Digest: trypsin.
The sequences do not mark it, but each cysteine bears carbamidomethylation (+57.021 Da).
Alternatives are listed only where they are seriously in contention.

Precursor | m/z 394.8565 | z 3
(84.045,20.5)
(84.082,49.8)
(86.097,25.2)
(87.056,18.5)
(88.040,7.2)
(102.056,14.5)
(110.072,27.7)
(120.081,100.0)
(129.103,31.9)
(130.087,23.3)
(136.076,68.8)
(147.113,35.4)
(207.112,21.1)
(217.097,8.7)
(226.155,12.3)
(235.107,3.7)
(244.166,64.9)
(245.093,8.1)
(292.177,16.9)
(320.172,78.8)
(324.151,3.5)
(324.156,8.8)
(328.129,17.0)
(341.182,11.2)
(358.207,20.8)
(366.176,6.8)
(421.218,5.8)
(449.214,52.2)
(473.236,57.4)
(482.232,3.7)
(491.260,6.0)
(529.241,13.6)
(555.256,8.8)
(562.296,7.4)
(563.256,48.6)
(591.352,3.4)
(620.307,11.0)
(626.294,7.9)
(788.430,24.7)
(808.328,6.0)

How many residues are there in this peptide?
The peptide has 9 residues.

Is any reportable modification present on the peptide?
None.

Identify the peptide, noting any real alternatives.
RYENFDNPK
Estimated probability: 0.99

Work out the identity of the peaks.
immonium E-H2O (84.05), immonium K-NH3 (84.08), immonium N (87.06), immonium D (88.04), immonium E (102.06), immonium F (120.08), y1-H2O+ (129.10), y1-NH3+ (130.09), immonium Y (136.08), y1+ (147.11), y2-H2O+ (226.16), y2+ (244.17), a2+ (292.18), b2+ (320.17), y3-NH3+ (341.18), y3+ (358.21), a3+ (421.22), b3+ (449.21), y4+ (473.24), b4+ (563.26), y5+ (620.31), b6-NH3+ (808.33)

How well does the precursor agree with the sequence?
By calculation the m/z is 394.8561, which means an error of +1.0 ppm.

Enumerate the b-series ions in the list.
b2, b3 and b4.